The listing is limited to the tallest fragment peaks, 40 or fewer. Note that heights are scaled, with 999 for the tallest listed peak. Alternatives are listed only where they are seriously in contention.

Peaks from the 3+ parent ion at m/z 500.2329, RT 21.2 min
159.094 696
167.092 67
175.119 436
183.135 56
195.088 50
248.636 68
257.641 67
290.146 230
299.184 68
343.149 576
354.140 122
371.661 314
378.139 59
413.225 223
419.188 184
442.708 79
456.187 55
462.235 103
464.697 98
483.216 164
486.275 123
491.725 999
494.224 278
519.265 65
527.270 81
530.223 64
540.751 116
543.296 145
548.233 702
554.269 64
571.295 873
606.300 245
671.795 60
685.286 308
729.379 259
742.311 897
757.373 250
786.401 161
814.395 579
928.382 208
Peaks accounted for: 175.119 is y(1) +R; 290.146 is y(2) +D; 419.188 is y(3) +E; 548.233 is y(4) +E; 685.286 is y(5) +H; 343.149 is y(5)++; 742.311 is y(6) +G; 371.661 is y(6)++; 928.382 is y(7) +W; 464.697 is y(7)++; 671.795 is y(12)++; 299.184 is b(3) +RAA; 413.225 is b(4) +N; 257.641 is b(5)++ +T; 571.295 is b(6) +G; 757.373 is b(7) +W; 814.395 is b(8) +G; 540.751 is b(10)++ +HE; 530.223 is y(4)-H2O; 456.187 is y(7)-NH3++; 248.636 is b(5)-H2O++; 554.269 is b(6)-NH3; 543.296 is a(6); 729.379 is a(7); 786.401 is a(8); 494.224 is p-H2O+++; 167.092 is internal-GH-CO; 195.088 is internal-GH; 159.094 is Imm-W
Matches:
1. RAANTGWGHEEDR (prob. 99%)
PTMs: none; Theoretical neutral mass: 1497.6709 Da; Bond coverage: 11 of 12; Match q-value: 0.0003; Neutral mass: 1497.677 Da; Order not fixed by the main ion series: none

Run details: Species: Arabidopsis thaliana. The digestion used trypsin.